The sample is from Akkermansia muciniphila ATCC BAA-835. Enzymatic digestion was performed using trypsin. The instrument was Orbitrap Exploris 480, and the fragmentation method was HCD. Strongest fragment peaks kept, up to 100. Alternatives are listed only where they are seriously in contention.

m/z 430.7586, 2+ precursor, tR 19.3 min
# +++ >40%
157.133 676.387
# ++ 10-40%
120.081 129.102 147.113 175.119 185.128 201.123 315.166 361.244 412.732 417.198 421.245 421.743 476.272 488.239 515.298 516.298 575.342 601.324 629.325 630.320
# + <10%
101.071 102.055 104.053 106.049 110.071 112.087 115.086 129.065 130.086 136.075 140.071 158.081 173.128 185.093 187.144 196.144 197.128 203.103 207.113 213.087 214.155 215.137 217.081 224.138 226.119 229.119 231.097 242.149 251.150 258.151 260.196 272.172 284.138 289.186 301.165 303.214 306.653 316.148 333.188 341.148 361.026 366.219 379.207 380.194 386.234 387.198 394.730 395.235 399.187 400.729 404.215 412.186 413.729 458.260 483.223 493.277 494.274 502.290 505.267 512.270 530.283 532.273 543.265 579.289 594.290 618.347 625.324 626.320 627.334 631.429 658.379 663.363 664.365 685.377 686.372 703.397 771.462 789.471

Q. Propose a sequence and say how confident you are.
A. AITVDTLK [0.99]

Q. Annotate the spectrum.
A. 676.387 (y6), 157.133 (a2), 185.128 (b2), 476.272 (y4), 575.342 (y5), 417.198 (internal-TVDT), 601.324 (b6), 129.102 (y1-H2O), 147.113 (y1), 361.244 (y3), 260.196 (y2), 658.379 (y6-H2O), 130.086 (y1-NH3), 316.148 (internal-TVD), 386.234 (y7-H2O 2+), 458.260 (y4-H2O), 395.235 (y7 2+), 789.471 (y7), 771.462 (y7-H2O)

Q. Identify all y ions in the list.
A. y1, y2, y3, y4, y5, y6 and y7.

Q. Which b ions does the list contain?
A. b2 and b6.

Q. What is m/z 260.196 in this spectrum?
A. m/z 260.196 = y2; the last 2 residues (LK), charge 1+.